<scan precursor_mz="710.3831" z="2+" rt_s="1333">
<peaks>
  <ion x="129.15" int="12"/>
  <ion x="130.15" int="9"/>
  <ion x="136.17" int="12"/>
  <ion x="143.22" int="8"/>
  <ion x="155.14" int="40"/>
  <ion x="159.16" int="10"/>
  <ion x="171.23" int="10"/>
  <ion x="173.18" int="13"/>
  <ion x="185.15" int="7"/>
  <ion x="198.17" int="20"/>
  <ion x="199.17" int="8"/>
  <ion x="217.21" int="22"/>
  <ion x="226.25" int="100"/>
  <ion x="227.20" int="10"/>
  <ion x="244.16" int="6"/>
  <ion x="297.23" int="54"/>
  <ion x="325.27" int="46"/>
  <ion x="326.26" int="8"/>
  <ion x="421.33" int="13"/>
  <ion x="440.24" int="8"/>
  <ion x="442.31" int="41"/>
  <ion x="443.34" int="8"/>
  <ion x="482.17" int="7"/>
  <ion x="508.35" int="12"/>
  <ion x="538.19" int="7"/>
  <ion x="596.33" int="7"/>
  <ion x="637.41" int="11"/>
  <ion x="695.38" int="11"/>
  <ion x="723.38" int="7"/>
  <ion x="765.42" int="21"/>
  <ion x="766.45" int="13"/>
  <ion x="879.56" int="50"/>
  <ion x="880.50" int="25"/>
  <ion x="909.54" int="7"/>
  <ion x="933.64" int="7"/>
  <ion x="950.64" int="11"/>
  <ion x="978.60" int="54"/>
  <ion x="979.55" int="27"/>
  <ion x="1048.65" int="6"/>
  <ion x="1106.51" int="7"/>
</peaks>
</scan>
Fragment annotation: 217.21 (y2 +VV) | 442.31 (y5 +PGA) | 185.15 (b2 +IA) | 421.33 (b4 +VH) | 508.35 (b5 +S) | 637.41 (b6 +E) | 765.42 (b7 +Q) | 879.56 (b8 +N) | 440.24 (b8 2+) | 978.60 (b9 +V) | 443.34 (y5 isotope) | 880.50 (b8 isotope) | 979.55 (b9 isotope)
Shortlist:
  IAVHSEQNVPGAVV	almost certain, 99%
Modified residues: none
Chemical formula: C62H102N18O20
Matched intensity: 40%
Species: Apis mellifera
Precursor neutral mass: 1418.752 Da

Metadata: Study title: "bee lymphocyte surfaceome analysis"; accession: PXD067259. Source species: Apis mellifera. Recorded for this sample: material: hemocytes; extract: cell-surface tryptic shaving peptides. Protease: trypsin. Measured on Orbitrap Exploris 240 (HCD). Expect fragment mass errors of up to 0.5 m/z.